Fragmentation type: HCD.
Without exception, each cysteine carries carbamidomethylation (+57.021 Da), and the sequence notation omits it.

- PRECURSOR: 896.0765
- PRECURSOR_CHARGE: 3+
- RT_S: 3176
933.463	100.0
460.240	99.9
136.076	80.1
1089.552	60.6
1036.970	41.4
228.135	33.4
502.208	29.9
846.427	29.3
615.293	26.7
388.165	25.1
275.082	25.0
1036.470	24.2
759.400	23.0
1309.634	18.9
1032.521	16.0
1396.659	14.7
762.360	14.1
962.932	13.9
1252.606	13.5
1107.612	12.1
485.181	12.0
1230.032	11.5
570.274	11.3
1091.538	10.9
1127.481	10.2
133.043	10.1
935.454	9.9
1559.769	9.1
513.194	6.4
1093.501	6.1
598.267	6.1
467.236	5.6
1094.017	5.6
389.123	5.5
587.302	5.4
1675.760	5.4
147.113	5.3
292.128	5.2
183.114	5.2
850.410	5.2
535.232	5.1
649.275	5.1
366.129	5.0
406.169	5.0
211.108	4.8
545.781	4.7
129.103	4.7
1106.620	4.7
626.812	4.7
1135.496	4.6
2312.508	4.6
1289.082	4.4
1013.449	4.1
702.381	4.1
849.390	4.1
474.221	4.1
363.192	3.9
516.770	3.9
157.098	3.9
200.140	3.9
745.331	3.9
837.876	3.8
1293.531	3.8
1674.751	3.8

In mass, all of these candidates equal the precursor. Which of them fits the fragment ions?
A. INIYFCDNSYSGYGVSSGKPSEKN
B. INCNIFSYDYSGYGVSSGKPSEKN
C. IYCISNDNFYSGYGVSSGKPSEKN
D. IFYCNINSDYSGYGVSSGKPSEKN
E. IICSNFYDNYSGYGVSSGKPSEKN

B - INCNIFSYDYSGYGVSSGKPSEKN. b and y ion matches: 15 for A, 24 for B, 13 for C, 15 for D and 14 for E.

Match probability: 99%
Peak labels: internal-GV-CO 129.103, immonium C(cam) 133.043, immonium Y 136.076, internal-GV 157.098, a2 200.140, b2-NH3 211.108, b2 228.135, internal-NC 275.082, internal-SYD 366.129, b3 388.165, internal-NCN 389.123, y9^2 467.236, b4-NH3 485.181, b4 502.208, internal-FSYD 513.194, y10^2 516.770, internal-CNIF 535.232, b5-NH3 598.267, b5 615.293, y12^2 626.812, y6 702.381, b6-NH3 745.331, y7 759.400, b6 762.360, y16^2 837.876, y8 846.427, b7 849.390, y9 933.463, y18^2 962.932, y10 1032.521, y19^2 1036.470, y19^2+i 1036.970, y11 1089.552, b9 1127.481, y22^2 1230.032, y12 1252.606, y13 1309.634, y14 1396.659, y16 1674.751, y16+i 1675.760